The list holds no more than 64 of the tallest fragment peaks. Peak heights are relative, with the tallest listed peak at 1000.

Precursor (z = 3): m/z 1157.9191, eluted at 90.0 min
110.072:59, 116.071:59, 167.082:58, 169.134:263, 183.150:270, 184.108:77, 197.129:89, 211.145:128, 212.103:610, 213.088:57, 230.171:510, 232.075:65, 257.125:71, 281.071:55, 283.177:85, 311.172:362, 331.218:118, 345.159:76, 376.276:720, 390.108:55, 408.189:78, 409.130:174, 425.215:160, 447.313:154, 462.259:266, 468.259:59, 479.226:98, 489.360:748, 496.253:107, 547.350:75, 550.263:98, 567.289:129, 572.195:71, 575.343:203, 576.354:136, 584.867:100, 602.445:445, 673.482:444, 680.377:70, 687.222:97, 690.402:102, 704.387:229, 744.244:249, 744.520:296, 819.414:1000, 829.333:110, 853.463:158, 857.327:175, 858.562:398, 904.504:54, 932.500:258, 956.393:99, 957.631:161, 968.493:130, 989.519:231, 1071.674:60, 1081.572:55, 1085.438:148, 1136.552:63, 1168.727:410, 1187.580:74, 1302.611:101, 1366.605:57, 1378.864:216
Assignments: y1 +K[+229.1629] 376.276, y2 +L 489.360, y3 +I 602.445, y4 +A 673.482, y5 +A 744.520, y6 +N 858.562, y7 +V 957.631, y8 +N 1071.674, y9 +P 1168.727, y9^2+ 584.867, y11 +PL 1378.864, b1 +[+229.1629]-T 331.218, b2 +M 462.259, b3 +L 575.343, b4 +E 704.387, b5 +D 819.414, b6 +L 932.500, b7 +G 989.519, b8 +M[+15.9949] 1136.552, b10 +DD 1366.605, y9-17^2+ 576.354, b9-64 1187.580, b10-64 1302.611, a3 547.350, a6 904.504, internal PV-28 169.134, internal PL-28 183.150, internal PN-28 184.108, internal PV 197.129, internal PL 211.145, internal PN 212.103, internal DP 213.088, internal NAA 257.125, internal PNV 311.172, internal PNVN 425.215, internal PNVNA 496.253, internal PNVNAA 567.289, tag ion 230.171
Candidate peptides:
1. [+229.1629]-TMLEDLGM[+15.9949]DDEGDDDPVPLPNVNAAILK[+229.1629] - 0.99
Formula: C143[13C]8H245N33[15N]2O53S2 | Theoretical neutral mass: 3470.7202 Da | Error: +4.4 ppm | Backbone bonds with an ion: 19 of 27 | Protein's organism: Mus musculus | Observed mass: 3470.735 Da

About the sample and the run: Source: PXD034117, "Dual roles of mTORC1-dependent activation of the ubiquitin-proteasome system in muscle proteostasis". This one is from Mus musculus. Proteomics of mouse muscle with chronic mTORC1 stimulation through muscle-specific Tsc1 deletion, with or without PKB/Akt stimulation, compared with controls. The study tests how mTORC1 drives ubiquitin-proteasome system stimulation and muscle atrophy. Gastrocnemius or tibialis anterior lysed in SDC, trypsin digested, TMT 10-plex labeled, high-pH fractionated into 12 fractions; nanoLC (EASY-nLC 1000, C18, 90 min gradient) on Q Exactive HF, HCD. Sample conditions: material: skeletal muscle. Proteins were subjected to digestion with trypsin. These spectra were measured on Q Exactive HF.